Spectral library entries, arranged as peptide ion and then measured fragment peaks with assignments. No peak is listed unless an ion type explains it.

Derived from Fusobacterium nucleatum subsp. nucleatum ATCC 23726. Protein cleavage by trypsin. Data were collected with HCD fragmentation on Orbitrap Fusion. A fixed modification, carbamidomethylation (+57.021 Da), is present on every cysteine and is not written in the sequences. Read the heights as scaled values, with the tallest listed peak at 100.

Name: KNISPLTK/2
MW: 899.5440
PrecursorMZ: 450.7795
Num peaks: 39
101.107 8 a1
129.102 100 y1-H2O
130.086 23 y1-NH3
147.113 31 y1
183.149 7 internal-PL-CO
185.093 5 internal-SP
200.140 8 internal-NI-CO
211.144 9 internal-PL
226.119 15 b2-NH3
228.133 9 internal-NI
230.150 14 y2-H2O
243.146 7 b2
248.161 47 y2
280.166 5 internal-ISP-H2O
294.181 7 internal-PLT-H2O
298.176 7 internal-ISP
312.191 16 internal-PLT
315.166 7 internal-NIS
338.219 4 b3-H2O
339.205 5 b3-NH3
356.228 5 b3
361.244 5 y3
399.224 7 internal-SPLT
425.251 9 b4-H2O
426.239 7 b4-NH3
440.286 10 y4-H2O
442.266 6 precursor-NH3++
443.260 13 b4
458.298 53 y4
527.318 7 y5-H2O
540.312 6 b5
545.331 29 y5
625.405 4 a6
636.378 3 b6-NH3
653.395 7 b6
658.413 15 y6
754.438 4 b7
755.438 8 y7-NH3
772.455 31 y7
Confidence in the match: 99%

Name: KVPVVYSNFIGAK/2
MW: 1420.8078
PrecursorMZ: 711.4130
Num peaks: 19
129.102 100 y1-H2O
130.086 10 y1-NH3
136.075 18 immonium Y
147.112 20 y1
201.123 7 y2-NH3
228.172 7 b2
275.172 12 y3
296.198 22 internal-VPV
388.257 7 y4
459.265 5 internal-PVVY
491.254 6 y9-NH3++
512.216 7 internal-YSNF
597.828 15 y11++
649.362 7 y6
736.397 22 y7
899.466 43 y8
998.534 63 y9
1097.610 15 y10
1194.658 36 y11
Confidence in the match: 99%

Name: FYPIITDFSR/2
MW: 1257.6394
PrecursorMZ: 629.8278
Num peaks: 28
120.081 30 immonium F
136.076 42 immonium Y
158.092 2 y1-NH3
175.119 6 y1
183.149 69 internal-PI-CO
211.145 42 internal-PI
215.139 1 internal-IT
235.107 2 internal-FS
245.128 2 y2-NH3
262.151 3 y2
283.145 46 a2
311.140 7 b2
324.229 6 internal-PII
392.196 3 y3-NH3
408.194 2 b3
409.220 27 y3
425.273 2 internal-PIIT
474.762 11 y8++
524.248 8 y4
540.303 3 internal-PIITD
608.264 3 y5-NH3
625.296 44 y5
720.369 4 y6-H2O
721.361 3 y6-NH3
738.381 100 y6
851.464 31 y7
931.498 4 y8-NH3
948.515 74 y8
Confidence in the match: 99%